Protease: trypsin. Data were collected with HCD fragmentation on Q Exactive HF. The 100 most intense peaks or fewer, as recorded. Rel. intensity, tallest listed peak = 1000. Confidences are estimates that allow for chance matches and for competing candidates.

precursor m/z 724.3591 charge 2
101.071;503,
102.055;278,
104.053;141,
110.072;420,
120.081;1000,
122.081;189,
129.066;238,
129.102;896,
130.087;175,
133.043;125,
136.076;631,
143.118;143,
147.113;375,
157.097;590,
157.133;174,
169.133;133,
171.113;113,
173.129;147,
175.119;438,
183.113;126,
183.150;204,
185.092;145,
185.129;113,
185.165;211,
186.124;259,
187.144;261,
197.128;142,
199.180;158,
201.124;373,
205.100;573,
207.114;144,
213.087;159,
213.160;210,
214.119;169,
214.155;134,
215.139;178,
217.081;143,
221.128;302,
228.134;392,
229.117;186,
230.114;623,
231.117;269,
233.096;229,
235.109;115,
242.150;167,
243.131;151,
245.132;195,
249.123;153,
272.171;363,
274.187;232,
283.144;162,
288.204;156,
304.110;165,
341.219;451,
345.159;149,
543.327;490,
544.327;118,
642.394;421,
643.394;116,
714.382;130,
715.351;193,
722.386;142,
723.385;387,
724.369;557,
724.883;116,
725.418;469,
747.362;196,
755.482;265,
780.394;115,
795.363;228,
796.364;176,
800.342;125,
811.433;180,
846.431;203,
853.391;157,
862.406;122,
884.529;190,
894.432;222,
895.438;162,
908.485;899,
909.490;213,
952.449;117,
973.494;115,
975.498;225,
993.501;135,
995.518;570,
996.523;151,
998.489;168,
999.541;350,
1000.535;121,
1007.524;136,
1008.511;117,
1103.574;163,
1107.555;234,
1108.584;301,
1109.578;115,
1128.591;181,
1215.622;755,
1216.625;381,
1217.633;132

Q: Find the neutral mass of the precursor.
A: 1446.704 Da. Working: subtract the proton mass 1.00728 from the m/z, then multiply by 2.

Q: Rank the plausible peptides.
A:
1. TMSEDELVSAIPR: 0.99

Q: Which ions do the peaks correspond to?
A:
imm(E) 102.055
imm(M) 104.053
y1 175.119
a2 205.100
b2 233.096
y2 272.171
y5 543.327
y5 iso1 544.327
y6 642.394
y6 iso1 643.394
precursor-H2O²⁺ 715.351
y7 755.482
y8 884.529
y9 999.541
y10 1128.591
y11 1215.622
y11 iso1 1216.625
y11 iso2 1217.633